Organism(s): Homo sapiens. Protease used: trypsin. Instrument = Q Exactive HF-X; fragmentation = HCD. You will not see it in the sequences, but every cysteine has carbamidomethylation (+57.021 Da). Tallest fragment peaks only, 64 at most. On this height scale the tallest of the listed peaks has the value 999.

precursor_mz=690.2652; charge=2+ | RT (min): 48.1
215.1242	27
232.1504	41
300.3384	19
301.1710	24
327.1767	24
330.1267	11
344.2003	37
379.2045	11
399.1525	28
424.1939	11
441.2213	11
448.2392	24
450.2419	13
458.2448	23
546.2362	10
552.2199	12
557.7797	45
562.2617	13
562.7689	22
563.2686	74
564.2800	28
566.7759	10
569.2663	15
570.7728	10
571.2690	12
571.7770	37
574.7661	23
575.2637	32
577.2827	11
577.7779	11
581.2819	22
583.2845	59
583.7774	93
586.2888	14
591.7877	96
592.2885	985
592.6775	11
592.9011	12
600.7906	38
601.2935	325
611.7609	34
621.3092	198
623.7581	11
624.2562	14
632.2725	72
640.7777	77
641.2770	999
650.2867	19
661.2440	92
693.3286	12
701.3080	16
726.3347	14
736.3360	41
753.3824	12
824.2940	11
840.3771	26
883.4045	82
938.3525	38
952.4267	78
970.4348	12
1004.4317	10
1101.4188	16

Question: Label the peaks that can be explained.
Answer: 232.1504 b2-H3PO4; 327.1767 y2-NH3; 330.1267 b2; 344.2003 y2; 399.1525 b3-H3PO4; 441.2213 y3-NH3; 458.2448 y3; 557.7797 y8-H3PO4^2; 621.3092 y4; 641.2770 precursor-H3PO4^2; 661.2440 b5-H3PO4; 736.3360 y5; 883.4045 y6; 938.3525 b7-H3PO4; 952.4267 y7-H3PO4; 1101.4188 b8-H3PO4

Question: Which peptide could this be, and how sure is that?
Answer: S[Phospho]R[Label:13C(6)]S[Phospho]FDYNYR[Label:13C(6)] [0.99]

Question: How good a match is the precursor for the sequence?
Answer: The expected m/z is 690.2646, making the error +0.8 ppm.

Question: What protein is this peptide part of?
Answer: Serine/arginine-rich splicing factor 10 (SRSF10, O75494), residues 131 to 139.

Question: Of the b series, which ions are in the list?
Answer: b2.

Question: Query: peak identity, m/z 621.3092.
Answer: m/z 621.3092 is due to y4, that is, the last 4 residues (YNYR), charge 1+.